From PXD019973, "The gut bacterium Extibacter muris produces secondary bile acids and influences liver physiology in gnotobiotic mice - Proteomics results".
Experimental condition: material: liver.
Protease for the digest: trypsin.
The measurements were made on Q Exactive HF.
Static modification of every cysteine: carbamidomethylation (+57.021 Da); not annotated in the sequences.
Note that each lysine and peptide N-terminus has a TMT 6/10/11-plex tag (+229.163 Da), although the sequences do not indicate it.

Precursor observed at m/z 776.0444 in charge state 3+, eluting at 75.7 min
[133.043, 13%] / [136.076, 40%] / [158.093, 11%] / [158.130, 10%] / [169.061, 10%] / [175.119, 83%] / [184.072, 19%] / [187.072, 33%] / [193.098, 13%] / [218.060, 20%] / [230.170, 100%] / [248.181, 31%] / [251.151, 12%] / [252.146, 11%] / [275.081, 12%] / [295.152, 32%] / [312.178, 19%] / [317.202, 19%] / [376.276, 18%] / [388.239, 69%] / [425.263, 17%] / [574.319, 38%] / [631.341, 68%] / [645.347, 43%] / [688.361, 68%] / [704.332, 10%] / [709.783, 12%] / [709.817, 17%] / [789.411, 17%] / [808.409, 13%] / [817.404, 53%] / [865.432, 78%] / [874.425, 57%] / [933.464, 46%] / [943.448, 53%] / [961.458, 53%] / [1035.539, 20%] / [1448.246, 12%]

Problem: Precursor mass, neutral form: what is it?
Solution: Result 2325.111 Da; calc: (m/z − 1.00728) × 3.

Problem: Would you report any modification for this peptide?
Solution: No, nothing to report.

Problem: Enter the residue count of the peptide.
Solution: The peptide has 20 residues.

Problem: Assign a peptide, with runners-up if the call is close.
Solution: SAWGGEGSLGCGIGYGYLHR (99%)

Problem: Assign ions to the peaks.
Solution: imm. C(cam) 133.043; imm. Y 136.076; y1-NH3 158.093; internal GE-H2O 169.061; y1 175.119; internal GE 187.072; internal GC 218.060; intact tag 230.170; internal LH 251.151; internal GCG 275.081; y2-NH3 295.152; y2 312.178; b1 317.202; b2 388.239; y3 425.263; b3 574.319; b4 631.341; y5 645.347; b5 688.361; a6 789.411; y6 808.409; b6 817.404; y7 865.432; b7 874.425; a8 933.464; b8-H2O 943.448; b8 961.458; y9 1035.539

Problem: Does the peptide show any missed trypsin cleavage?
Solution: No missed cleavages.

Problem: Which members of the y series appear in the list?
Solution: y1, y2, y3, y5, y6, y7 and y9.

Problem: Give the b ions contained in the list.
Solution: b1, b2, b3, b4, b5, b6, b7 and b8.